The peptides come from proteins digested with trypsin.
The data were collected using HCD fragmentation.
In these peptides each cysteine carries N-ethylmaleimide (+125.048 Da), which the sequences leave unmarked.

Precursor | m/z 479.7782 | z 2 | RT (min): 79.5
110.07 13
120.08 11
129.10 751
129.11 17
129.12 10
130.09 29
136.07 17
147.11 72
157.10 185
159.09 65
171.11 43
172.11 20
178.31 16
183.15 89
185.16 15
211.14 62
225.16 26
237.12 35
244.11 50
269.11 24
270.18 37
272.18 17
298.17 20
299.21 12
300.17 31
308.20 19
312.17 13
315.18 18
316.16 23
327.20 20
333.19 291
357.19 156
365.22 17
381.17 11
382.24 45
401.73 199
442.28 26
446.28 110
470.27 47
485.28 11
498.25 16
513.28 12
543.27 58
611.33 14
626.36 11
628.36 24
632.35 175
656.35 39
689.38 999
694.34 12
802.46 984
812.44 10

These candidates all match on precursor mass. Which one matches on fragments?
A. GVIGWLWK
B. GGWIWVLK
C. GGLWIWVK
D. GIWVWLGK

The answer is A.

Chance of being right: 0.99
Annotated peaks: 689.38 -> y5; 802.46 -> y6; 129.10 -> a2; 333.19 -> y2; 401.73 -> y6++; 157.10 -> b2; 632.35 -> y4; 357.19 -> int(IGW); 446.28 -> y3; 147.11 -> y1; 159.09 -> immonium W; 543.27 -> int(GWLW); 244.11 -> int(GW); 470.27 -> int(IGWL); 171.11 -> int(IG); 270.18 -> b3; 300.17 -> int(WL); 130.09 -> y1-NH3; 316.16 -> y2-NH3; 327.20 -> b4; 315.18 -> y2-H2O; 272.18 -> int(WL-CO); 299.21 -> a4; 513.28 -> b5; 485.28 -> a5; 626.36 -> b6; 812.44 -> b7